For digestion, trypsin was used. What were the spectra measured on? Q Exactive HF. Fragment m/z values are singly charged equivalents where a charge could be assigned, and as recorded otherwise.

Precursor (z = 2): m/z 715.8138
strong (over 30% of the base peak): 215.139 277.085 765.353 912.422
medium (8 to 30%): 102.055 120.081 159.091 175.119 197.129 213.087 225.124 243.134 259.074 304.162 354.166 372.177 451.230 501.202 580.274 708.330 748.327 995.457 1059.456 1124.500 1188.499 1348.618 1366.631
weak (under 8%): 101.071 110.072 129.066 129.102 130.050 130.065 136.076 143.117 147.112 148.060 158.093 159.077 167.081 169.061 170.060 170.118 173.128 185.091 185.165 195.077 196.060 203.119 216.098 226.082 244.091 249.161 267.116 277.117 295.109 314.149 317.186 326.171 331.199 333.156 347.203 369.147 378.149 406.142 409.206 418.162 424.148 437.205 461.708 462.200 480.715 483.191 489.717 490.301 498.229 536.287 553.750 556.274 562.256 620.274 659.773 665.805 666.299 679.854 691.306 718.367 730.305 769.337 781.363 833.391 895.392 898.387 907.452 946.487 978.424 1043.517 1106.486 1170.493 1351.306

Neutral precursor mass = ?
The value is 1429.613 Da, the product of (m/z − 1.00728) and 2.

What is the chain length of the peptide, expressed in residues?
Peptide length = 11 residues.

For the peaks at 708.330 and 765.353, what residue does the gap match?
The difference is 57.023, which corresponds to glycine (G), residue mass 57.021.

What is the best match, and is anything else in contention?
{"EIEM(+15.99)FGQEFER": "99%"}

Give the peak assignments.
101.071 imm Q, 102.055 a1, 120.081 imm F, 158.093 y1-NH3, 175.119 y1, 215.139 a2, 225.124 b2-H2O, 243.134 b2, 259.074 internal-EM(+15.99)-H2O, 267.116 internal-M(+15.99)F-CO, 277.085 internal-EM(+15.99), 277.117 internal-EF, 295.109 internal-M(+15.99)F, 304.162 y2, 333.156 internal-FGQ, 354.166 b3-H2O, 372.177 b3, 451.230 y3, 462.200 internal-FGQE, 501.202 b4-H2O, 580.274 y4, 691.306 y5-NH3, 708.330 y5, 748.327 y6-NH3, 765.353 y6, 895.392 y7-NH3, 912.422 y7, 995.457 y8-CH4SO, 1059.456 y8, 1124.500 y9-CH4SO, 1170.493 y9-H2O, 1188.499 y9

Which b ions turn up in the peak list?
b2 and b3.

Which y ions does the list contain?
y1, y2, y3, y4, y5, y6, y7, y8 and y9.